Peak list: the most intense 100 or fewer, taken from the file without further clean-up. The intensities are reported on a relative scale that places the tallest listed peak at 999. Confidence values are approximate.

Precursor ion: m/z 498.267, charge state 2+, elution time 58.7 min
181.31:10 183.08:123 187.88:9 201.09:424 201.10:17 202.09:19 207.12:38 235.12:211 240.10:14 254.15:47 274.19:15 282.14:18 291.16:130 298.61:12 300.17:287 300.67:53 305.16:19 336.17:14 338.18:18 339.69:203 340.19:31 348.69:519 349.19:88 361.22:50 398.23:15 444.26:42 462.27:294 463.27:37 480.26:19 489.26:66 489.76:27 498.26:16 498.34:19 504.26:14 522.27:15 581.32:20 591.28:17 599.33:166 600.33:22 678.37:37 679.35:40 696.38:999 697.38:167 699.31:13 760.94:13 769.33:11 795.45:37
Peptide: EAVPHTSVR
Assignment confidence: very strong
Close rivals: nothing close
Chemical formula: C42H70N14O14
Calculated mass: 994.5196 Da
Bonds covered: 6 of 8
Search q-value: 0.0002
Protein match: DnaK suppressor protein, putative (CT0312, Q8KFL4)
Location: 131-139
Taxon: Chlorobaculum tepidum
Ions assigned:
696.38 y6
348.69 y6++
201.09 b2
462.27 y4
300.17 y5++
235.12 internal PH
339.69 y6-H2O++
697.38 y6 isotope
599.33 y5
291.16 y5-H2O++
183.08 b2-H2O
349.19 y6++ isotope
489.26 prec-H2O++
300.67 y5++ isotope
361.22 y3
444.26 y4-H2O
679.35 y6-NH3
207.12 internal PH-CO
795.45 y7
678.37 y6-H2O
463.27 y4 isotope
340.19 y6-H2O++ isotope
489.76 prec-H2O++ isotope
600.33 y5 isotope
581.32 y5-H2O
202.09 b2 isotope
282.14 b3-H2O
498.26 prec++
274.19 y2
522.27 internal PHTSV
398.23 y7++
336.17 internal PHT

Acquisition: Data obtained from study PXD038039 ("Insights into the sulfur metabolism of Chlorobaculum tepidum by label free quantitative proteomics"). The sample was obtained from Chlorobaculum tepidum TLS. Sample conditions: material: whole cell lysate; time: 40 hours post incubation. The protease used was trypsin. Which fragmentation method? HCD.